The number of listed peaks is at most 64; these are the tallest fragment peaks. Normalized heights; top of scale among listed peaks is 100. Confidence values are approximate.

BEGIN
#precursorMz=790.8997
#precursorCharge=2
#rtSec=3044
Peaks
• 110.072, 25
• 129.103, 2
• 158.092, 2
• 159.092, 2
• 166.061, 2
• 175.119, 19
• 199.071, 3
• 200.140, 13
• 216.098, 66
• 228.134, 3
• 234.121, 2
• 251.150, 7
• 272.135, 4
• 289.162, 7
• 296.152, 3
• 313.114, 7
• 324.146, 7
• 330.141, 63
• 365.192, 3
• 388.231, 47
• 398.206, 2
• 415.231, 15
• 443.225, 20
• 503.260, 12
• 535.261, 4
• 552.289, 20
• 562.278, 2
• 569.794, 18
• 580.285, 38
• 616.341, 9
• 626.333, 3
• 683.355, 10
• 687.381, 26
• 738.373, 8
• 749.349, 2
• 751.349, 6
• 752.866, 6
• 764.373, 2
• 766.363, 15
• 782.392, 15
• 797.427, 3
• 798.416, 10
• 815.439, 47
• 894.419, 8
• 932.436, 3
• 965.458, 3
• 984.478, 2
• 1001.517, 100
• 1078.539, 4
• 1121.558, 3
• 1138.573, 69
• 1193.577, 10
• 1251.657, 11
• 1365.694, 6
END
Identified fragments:
175.119  y1
289.162  y2
388.231  y3
503.260  y4
616.341  y5
687.381  y6
815.439  y7
1001.517  y8
1138.573  y9
569.794  y9++
1251.657  y10
626.333  y10++
1365.694  y11
683.355  y11++
216.098  b2
330.141  b3
443.225  b4
580.285  b5
766.363  b6
894.419  b7
965.458  b8
1078.539  b9
1193.577  b10
158.092  y1-NH3
272.135  y2-NH3
797.427  y7-H2O
798.416  y7-NH3
1121.558  y9-NH3
738.373  y12-H2O++
199.071  b2-NH3
313.114  b3-NH3
562.278  b5-H2O
415.231  a4
552.289  a5
782.392  prec-NH3++
200.140  internal NI-CO
228.134  internal NI
251.150  internal IH
296.152  internal HW-CO
324.146  internal HW
365.192  internal NIH
110.072  Imm-H
159.092  Imm-W
Likeliest peptide: SQNIHWQALDVNR
Assignment confidence: near certain
Other contenders: none in contention
Modified residues: none | Calculated mass: 1579.7855 Da | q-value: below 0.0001

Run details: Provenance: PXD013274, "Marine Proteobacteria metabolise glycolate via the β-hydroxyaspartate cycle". The sample analysed here came from Paracoccus denitrificans PD1222. enzyme=trypsin. Measured on Q Exactive.